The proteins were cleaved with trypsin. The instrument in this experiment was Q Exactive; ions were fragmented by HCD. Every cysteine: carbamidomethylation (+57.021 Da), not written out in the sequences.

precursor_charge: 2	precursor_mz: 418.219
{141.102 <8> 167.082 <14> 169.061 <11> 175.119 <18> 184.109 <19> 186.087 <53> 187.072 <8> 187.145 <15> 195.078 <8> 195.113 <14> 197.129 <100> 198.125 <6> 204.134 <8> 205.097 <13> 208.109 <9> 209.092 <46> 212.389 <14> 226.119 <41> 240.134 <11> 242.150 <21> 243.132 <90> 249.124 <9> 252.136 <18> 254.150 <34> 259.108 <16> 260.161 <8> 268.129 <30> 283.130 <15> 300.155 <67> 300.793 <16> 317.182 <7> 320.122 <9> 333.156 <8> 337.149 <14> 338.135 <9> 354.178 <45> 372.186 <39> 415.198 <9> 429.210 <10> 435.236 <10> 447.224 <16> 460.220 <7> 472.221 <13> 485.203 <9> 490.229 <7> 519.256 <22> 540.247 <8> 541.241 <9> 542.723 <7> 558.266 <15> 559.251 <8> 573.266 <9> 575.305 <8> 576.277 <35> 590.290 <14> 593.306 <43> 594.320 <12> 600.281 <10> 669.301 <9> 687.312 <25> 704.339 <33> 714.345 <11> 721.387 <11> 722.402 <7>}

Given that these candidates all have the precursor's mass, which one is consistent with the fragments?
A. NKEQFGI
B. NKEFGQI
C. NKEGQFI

B (NKEFGQI). b and y ions matched to peaks: 3 for A, 7 for B and 4 for C.

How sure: high
Fragment assignments: b2-NH3 at 226.119 | y2-H2O at 242.150 | y2-NH3 at 243.132 | y2 at 260.161 | y3-NH3 at 300.155 | y3 at 317.182 | internal FGQ at 333.156 | b3-H2O at 354.178 | b3 at 372.186 | y4-NH3 at 447.224 | b4 at 519.256 | b5-H2O at 558.266 | b5-NH3 at 559.251 | b5 at 576.277 | b6-NH3 at 687.312 | b6 at 704.339 | y6 at 721.387